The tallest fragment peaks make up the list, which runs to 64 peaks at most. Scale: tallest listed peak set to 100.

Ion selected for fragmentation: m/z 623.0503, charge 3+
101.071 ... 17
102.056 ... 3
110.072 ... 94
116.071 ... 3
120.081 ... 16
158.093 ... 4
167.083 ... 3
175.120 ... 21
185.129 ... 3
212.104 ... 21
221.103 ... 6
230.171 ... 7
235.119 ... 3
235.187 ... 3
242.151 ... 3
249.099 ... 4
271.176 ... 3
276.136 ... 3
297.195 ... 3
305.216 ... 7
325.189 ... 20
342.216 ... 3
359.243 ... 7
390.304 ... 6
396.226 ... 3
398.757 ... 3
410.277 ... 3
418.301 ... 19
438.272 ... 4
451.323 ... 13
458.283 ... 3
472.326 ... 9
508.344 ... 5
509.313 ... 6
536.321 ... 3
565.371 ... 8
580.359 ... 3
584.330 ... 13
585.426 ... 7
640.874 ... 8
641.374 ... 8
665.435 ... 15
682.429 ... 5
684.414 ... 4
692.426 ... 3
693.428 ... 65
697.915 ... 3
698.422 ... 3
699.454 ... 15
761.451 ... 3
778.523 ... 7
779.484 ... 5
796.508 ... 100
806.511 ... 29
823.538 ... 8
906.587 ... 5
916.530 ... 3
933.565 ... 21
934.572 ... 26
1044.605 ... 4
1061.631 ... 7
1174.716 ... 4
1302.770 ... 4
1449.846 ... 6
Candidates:
* [TMTpro]-LFGALQHPNIIALR (prob. 0.99)
PTMs: a TMTpro tag on the N-terminus; Molecular formula: C81[13C]7H144N22[15N]2O20; Calculated monoisotopic mass: 1866.1164 Da; Precursor error: +6.8 ppm; Matched intensity: 82%; Cleavages seen: 10 of 13; Source protein: Mitogen-activated protein kinase kinase kinase 10 (Map3k10, Q66L42); Precursor neutral mass: 1866.129 Da
Assigned peaks: y7 796.508; H immonium 110.072; b4 693.428; b5 806.511; b6 934.572; y8 933.565; y1 175.120; internal-PN 212.104; internal-PNI 325.189; b1 418.301; Q immonium 101.071; F immonium 120.081; a4 665.435; y6 699.454; y4 472.326; b2 565.371; y9 1061.631; y3 359.243; whole tag 305.216; a5 778.523; y13 1449.846; a1 390.304; internal-PNIIA 509.313; y7-NH3 779.484; y6-NH3 682.429; y1-NH3 158.093; y12 1302.770; y9-NH3 1044.605; y10 1174.716; internal-PNII 438.272; internal-LQ 242.151; internal-HP 235.119; y3-NH3 342.216; internal-FGA 276.136; internal-AL 185.129; y2-NH3 271.176; b7^2 536.321; y7^2 398.757

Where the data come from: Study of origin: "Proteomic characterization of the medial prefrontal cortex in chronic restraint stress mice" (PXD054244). Organism of origin: Mus musculus. Sample conditions: material: medial prefrontal cortex. Cleaved with trypsin. Instrument used: Orbitrap Fusion Lumos.